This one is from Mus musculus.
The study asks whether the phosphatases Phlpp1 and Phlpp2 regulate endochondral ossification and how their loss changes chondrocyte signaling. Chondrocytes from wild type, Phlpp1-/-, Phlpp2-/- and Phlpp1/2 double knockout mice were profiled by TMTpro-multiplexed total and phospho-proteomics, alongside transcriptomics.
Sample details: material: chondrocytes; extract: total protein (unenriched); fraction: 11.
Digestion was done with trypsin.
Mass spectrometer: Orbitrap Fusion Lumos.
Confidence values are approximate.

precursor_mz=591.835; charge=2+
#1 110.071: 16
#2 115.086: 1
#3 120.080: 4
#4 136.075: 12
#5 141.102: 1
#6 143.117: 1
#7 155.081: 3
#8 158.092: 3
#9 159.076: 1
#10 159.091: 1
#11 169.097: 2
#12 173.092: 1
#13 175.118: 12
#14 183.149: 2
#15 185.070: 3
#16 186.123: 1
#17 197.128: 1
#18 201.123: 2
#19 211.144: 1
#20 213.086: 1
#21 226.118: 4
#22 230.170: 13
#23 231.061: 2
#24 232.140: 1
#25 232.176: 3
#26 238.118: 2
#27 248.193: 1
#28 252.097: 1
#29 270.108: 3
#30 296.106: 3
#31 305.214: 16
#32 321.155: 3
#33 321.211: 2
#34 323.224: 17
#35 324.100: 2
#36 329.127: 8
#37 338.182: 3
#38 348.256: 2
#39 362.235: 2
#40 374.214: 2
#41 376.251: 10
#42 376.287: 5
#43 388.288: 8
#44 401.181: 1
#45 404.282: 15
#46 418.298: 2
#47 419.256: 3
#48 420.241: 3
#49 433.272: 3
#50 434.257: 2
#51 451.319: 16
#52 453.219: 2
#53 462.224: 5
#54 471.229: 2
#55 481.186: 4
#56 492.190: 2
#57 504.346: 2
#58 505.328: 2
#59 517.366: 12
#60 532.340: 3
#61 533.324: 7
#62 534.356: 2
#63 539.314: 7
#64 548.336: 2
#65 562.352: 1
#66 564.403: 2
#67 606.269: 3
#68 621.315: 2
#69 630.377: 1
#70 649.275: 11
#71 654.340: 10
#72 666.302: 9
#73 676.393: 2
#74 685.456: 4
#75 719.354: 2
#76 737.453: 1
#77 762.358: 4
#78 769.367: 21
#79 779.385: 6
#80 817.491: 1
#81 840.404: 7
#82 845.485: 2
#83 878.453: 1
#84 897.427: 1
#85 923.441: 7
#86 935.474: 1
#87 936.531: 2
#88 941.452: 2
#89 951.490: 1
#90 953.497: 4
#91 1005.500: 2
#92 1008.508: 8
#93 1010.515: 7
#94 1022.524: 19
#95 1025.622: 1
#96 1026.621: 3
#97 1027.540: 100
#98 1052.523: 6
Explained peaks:
136.075: imm. Y
158.092: y1-NH3
175.118: y1
305.214: tag ion
321.155: y2-NH3
338.182: y2
376.287: a1
404.282: b1
481.186: y3-NH3
517.366: b2
649.275: y5-NH3
666.302: y5
685.456: b4
762.358: y6-NH3
779.385: y6
817.491: a5
845.485: b5
Matches:
1) (+304.21)-VLPAC(+57.02)YR (95%)
Explained intensity: 23%; Bonds covered: 5 of 6; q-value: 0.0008; Taxon: Mus musculus; Residues the ladder does not order: P3-A4